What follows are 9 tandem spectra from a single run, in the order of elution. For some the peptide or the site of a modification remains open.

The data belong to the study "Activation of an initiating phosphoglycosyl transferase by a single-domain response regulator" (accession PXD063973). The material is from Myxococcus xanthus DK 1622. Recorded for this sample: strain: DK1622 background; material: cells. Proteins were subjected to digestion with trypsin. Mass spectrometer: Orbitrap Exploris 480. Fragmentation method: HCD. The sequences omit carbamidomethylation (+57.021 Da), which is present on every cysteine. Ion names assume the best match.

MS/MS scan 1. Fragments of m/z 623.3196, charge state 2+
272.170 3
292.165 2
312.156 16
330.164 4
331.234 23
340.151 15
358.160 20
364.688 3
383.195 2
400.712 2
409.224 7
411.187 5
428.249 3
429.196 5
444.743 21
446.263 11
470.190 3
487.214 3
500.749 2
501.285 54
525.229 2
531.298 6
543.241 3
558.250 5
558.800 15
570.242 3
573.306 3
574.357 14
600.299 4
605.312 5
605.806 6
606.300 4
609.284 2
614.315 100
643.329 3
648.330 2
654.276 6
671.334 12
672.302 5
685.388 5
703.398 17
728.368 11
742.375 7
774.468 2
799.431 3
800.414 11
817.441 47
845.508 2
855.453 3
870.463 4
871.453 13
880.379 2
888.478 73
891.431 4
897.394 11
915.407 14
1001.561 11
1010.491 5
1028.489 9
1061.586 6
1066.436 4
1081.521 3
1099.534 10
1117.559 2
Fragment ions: 331.234 is y3, 446.263 is y4, 574.357 is y5, 703.398 is y6, 817.441 is y7, 409.224 is y7++, 888.478 is y8, 444.743 is y8++, 1001.561 is y9, 501.285 is y9++, 558.800 is y10++, 358.160 is b3, 429.196 is b4, 543.241 is b5, 915.407 is b8, 1028.489 is b9, 1099.534 is b10, 428.249 is y4-H2O, 685.388 is y6-H2O, 799.431 is y7-H2O, 800.414 is y7-NH3, 400.712 is y7-NH3++, 870.463 is y8-H2O, 871.453 is y8-NH3, 340.151 is b3-H2O, 411.187 is b4-H2O, 525.229 is b5-H2O, 654.276 is b6-H2O, 897.394 is b8-H2O, 1081.521 is b10-H2O, 330.164 is a3, 614.315 is precursor-H2O++, 487.214 is int. NEKD
First choice: EDIANEKDLAK
Confidence in the match: 0.99
Elemental formula: C52H88N14O21 | From protein: Transcription termination/antitermination protein NusA (nusA, Q1DAM8) | Precursor neutral mass: 1244.625 Da

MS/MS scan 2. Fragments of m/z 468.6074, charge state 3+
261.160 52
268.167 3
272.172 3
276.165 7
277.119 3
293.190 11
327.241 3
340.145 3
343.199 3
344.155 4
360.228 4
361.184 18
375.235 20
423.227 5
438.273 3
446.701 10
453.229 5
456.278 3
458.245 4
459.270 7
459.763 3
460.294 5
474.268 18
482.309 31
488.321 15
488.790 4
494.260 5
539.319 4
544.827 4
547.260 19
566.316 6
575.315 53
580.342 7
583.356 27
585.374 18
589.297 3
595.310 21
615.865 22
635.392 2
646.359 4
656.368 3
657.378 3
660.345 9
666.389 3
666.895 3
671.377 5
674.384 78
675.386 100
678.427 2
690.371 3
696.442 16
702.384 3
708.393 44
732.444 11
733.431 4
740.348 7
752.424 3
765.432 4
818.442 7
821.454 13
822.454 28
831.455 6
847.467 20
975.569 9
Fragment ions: 276.165 is y2, 375.235 is y3, 488.321 is y4, 585.374 is y5, 293.190 is y5++, 732.444 is y6, 847.467 is y7, 975.569 is y8, 544.827 is y9++, 580.342 is y10++, 615.865 is y11++, 666.389 is y12++, 671.377 is b7, 818.442 is b8, 458.245 is b9++, 657.378 is y12-H2O++, 539.319 is b6-NH3, 666.895 is y12++ iso1
First choice: ATAALKDFPLVTR via the M+1 peak
Confidence in the match: 0.99
Elemental formula: C64H107N17O18 | From protein: EVE domain-containing protein (MXAN_3223, Q1D7F1) | Precursor neutral mass: 1402.800 Da (M+1 peak)

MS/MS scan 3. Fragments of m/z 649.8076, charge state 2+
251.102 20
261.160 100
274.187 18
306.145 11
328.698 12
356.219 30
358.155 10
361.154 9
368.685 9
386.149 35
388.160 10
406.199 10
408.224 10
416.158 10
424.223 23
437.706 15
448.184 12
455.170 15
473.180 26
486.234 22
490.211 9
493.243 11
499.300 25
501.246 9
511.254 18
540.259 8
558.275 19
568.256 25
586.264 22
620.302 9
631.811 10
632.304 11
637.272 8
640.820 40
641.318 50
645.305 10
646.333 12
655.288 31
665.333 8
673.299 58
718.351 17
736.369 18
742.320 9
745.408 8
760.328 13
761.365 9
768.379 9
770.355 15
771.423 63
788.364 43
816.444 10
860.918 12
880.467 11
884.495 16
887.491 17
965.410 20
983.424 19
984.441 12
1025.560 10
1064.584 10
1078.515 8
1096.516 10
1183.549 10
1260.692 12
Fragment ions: 788.364 is y8, 261.160 is b2, 424.223 is b3, 511.254 is b4, 665.333 is b6, 736.369 is b7, 983.424 is b9, 1096.516 is b10, 1183.549 is b11, 673.299 is y7-H2O, 770.355 is y8-H2O, 493.243 is b4-H2O, 718.351 is b7-H2O, 1078.515 is b10-H2O, 361.154 is int. CSL, 386.149 is int. PGAC, 448.184 is int. CSLS, 473.180 is int. PGACS, 586.264 is int. PGACSL
First choice: LFYSPGACSLSP
Confidence in the match: 0.99
Elemental formula: C59H87N13O18S | From protein: Glutathione S-transferase (gst, Q1CZB6) | Precursor neutral mass: 1297.601 Da

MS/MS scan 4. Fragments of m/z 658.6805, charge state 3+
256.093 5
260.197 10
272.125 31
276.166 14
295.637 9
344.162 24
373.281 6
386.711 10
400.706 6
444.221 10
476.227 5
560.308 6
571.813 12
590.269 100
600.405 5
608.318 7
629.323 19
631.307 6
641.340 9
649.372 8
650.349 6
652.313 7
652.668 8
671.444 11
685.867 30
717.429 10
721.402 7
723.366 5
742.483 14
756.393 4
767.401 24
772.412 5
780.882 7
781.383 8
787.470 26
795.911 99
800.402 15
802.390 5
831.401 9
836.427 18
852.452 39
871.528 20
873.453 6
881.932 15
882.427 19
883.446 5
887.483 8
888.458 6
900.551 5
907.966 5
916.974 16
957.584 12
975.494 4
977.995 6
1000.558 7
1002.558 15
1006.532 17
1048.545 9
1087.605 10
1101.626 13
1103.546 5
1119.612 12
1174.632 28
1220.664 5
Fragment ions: 260.197 is y2, 373.281 is y3, 600.405 is y5, 671.444 is y6, 742.483 is y7, 871.528 is y8, 1000.558 is y9, 1087.605 is y10, 1174.632 is y11, 476.227 is b4, 590.269 is b5, 295.637 is b5++, 344.162 is b6++, 800.402 is b7, 400.706 is b7++, 444.221 is b8++, 772.412 is a7, 652.668 is precursor-H2O+++, 272.125 is int. EAA
First choice: RN(+0.98)GFNPLSSEEAANILIK
Confidence in the match: 0.95
Elemental formula: C86H140N24O29 | From protein: Uncharacterized protein (MXAN_7390, Q1CVS6) | Precursor neutral mass: 1973.020 Da

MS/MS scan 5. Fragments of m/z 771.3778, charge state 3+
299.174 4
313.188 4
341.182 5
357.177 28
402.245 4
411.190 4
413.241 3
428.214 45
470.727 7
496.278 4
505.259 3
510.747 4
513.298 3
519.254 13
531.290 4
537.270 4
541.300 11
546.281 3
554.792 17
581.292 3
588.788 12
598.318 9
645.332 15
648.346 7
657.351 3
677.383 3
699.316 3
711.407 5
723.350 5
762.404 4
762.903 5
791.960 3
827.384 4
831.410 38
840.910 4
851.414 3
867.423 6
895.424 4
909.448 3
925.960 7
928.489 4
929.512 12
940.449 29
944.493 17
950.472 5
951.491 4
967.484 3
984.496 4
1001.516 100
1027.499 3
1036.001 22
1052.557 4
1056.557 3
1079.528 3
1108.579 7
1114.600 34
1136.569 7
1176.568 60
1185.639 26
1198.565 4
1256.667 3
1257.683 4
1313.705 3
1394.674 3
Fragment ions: no ion series assigned
First choice: none found
Precursor neutral mass: 2311.112 Da

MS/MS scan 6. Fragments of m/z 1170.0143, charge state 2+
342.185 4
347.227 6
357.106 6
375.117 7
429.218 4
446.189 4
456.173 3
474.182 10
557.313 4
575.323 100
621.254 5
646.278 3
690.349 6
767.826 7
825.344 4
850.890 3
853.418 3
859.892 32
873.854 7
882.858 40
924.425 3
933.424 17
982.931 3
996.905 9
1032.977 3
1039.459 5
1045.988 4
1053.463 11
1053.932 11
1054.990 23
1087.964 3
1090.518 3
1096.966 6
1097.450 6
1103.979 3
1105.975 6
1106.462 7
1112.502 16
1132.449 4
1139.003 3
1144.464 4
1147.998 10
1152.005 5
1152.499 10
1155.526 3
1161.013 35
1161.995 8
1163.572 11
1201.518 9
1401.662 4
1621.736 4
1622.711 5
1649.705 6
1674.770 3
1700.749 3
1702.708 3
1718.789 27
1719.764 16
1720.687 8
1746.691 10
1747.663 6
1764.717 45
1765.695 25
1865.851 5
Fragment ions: no ion series assigned
First choice: unknown
Precursor neutral mass: 2338.014 Da

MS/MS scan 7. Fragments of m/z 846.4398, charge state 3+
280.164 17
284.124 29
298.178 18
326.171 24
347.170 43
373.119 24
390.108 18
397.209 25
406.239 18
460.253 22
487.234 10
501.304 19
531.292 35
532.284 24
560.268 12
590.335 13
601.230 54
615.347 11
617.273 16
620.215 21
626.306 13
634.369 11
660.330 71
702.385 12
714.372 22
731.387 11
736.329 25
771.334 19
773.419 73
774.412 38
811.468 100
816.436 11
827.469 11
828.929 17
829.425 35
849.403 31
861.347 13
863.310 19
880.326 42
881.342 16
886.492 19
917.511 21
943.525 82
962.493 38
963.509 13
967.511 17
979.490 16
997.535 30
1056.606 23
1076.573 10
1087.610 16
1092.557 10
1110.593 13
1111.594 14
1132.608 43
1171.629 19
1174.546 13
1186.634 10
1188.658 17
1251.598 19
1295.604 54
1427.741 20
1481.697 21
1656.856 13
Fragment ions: 501.304 is y5, 615.347 is y6, 811.468 is y8, 406.239 is y8++, 1427.741 is y13, 714.372 is y13++, 1110.593 is b11, 816.436 is b9-H2O, 979.490 is b10-H2O, 1111.594 is b11 iso1
First choice: LGGTITGYAYIPGEFWPVNPASVK
Confidence in the match: 0.60
Precursor neutral mass: 2536.298 Da

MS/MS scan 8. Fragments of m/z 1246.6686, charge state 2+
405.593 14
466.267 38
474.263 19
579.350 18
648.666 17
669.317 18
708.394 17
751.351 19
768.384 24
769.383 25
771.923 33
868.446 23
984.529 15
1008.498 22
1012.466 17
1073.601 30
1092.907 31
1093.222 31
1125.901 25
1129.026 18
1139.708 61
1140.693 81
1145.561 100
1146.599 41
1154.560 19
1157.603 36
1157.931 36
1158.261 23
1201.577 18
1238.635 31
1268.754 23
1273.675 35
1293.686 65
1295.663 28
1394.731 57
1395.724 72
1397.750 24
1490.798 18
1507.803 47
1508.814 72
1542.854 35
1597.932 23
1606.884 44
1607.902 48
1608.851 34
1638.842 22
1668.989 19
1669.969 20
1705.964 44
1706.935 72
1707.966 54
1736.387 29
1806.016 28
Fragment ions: 474.263 is y4, 1073.601 is y11, 1293.686 is y13, 1394.731 is y14, 1507.803 is y15, 1606.884 is y16, 1705.964 is y17, 984.529 is b10, 1490.798 is y15-NH3, 669.317 is b7-H2O, 768.384 is b8-H2O, 769.383 is b8-NH3, 868.446 is b9-NH3, 1395.724 is y14 iso1, 1508.814 is y15 iso1
First choice: ALDANTTVVVLTGYGSIATAVEAVR via the M+1 peak
Confidence in the match: 0.90
Elemental formula: C109H183N29O37 | From protein: DNA-binding response regulator, Fis family (MXAN_6224, Q1CZ18) | Precursor neutral mass: 2491.323 Da (M+1 peak)

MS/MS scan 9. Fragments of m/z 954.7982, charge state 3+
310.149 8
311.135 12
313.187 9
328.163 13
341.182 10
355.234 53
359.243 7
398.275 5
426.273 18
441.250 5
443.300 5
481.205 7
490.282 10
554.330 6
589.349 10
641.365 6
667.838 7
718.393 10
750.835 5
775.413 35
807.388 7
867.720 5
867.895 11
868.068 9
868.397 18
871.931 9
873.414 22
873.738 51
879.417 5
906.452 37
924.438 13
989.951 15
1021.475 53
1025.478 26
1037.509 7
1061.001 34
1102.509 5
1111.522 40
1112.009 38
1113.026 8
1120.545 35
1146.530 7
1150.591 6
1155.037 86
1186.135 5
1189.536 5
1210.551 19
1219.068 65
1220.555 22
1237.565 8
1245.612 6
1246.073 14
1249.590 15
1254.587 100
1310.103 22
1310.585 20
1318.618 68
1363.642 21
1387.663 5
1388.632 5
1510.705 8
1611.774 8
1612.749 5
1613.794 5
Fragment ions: no ion series assigned
First choice: none found
Precursor neutral mass: 2861.373 Da